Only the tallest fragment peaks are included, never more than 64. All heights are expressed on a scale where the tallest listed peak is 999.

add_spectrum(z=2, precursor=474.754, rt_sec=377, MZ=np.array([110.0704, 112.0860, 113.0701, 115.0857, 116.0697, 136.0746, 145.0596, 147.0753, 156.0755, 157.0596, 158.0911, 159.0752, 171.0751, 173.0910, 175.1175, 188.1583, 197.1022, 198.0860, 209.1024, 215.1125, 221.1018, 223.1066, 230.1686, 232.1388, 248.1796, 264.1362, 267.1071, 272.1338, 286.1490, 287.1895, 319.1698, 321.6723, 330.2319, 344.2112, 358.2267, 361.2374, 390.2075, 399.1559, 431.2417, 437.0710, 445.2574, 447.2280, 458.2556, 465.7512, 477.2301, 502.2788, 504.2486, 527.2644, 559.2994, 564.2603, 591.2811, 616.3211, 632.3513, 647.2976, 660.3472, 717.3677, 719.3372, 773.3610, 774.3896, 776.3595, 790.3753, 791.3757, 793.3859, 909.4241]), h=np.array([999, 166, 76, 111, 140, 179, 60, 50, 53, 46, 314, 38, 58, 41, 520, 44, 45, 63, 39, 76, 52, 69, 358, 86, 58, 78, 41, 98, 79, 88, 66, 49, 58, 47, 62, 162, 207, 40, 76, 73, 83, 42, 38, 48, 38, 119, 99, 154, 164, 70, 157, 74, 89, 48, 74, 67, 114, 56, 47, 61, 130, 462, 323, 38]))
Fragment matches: y1 175.12 | intact tag 230.17 | y1-NH3 158.09 | y4 390.21 | immonium R-NH3 112.09 | b5 559.30 | y7 591.28 | b4 502.28 | y6 504.25 | y3-NH3 272.13 | a6 632.35 | b1 287.19 | y2 232.14 | b3 445.26 | y2-NH3 215.11 | b6 660.35 | b7 717.37 | b2 358.23 | a2 330.23 | parent-H2O^2 465.75 | b8 774.39 | y5 447.23
Putative IDs:
1. (+229.16)-GASGGTGGR [0.99]
PTMs: a TMT 6/10/11-plex tag on the N-terminus | Cleavages seen: 8 of 8 | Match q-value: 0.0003

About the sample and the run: They suggest casein labelled with tandem mass tags (TMT) and measured in four runs, possibly as a method or standard test. Protease for the digest: trypsin. Fragmentation | HCD.